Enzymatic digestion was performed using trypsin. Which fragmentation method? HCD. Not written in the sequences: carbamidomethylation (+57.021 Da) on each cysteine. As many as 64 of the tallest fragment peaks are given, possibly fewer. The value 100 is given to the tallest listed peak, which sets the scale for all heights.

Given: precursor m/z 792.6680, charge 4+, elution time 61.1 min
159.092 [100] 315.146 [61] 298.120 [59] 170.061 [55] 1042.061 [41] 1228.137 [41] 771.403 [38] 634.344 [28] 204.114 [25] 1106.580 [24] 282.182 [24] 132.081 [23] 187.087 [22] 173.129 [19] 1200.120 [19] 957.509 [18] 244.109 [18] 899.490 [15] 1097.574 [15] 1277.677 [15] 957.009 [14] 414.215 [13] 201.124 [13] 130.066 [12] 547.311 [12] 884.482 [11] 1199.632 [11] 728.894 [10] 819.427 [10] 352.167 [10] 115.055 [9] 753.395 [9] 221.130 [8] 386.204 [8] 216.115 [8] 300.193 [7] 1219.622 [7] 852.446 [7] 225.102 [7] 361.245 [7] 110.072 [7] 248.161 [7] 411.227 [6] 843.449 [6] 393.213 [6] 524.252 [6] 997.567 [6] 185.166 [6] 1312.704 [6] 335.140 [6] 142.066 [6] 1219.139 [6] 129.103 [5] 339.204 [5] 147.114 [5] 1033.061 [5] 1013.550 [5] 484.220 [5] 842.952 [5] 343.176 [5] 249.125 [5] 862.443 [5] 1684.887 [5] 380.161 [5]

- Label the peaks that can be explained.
  147.114: y1 +K, 248.161: y2 +T, 361.245: y3 +L, 547.311: y5 +GE, 634.344: y6 +S, 771.403: y7 +H, 386.204: y7++, 884.482: y8 +I, 997.567: y9 +L, 728.894: y13++, 1684.887: y15 +LD, 842.952: y15++, 899.490: y16++ +I, 957.009: y17++ +D, 1013.550: y18++ +L, 1042.061: y19++ +G, 1106.580: y20++ +E, 1199.632: y21++ +W, 1228.137: y22++ +G, 1277.677: y23++ +V, 315.146: b2 +WQ, 414.215: b3 +V, 129.103: y1-H2O, 1033.061: y19-H2O++, 1097.574: y20-H2O++, 1219.139: y22-H2O++, 1219.622: y22-NH3++, 298.120: b2-NH3, 484.220: b4-NH3, 753.395: b7-NH3, 173.129: int. SI-CO, 201.124: int. SI, 216.115: int. GW-CO, 244.109: int. GW, 282.182: int. VSI-H2O, 300.193: int. VSI, 343.176: int. VGW, 110.072: immonium H, 159.092: immonium W, 843.449: y15++ isotope, 957.509: y17++ isotope

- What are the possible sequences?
  1. WQVSIVGWEGLDILDRSSELIHSGELTK 0.99

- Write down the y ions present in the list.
  y1, y2, y3, y5, y6, y7, y8, y9, y13, y15, y16, y17, y18, y19, y20, y21, y22 and y23.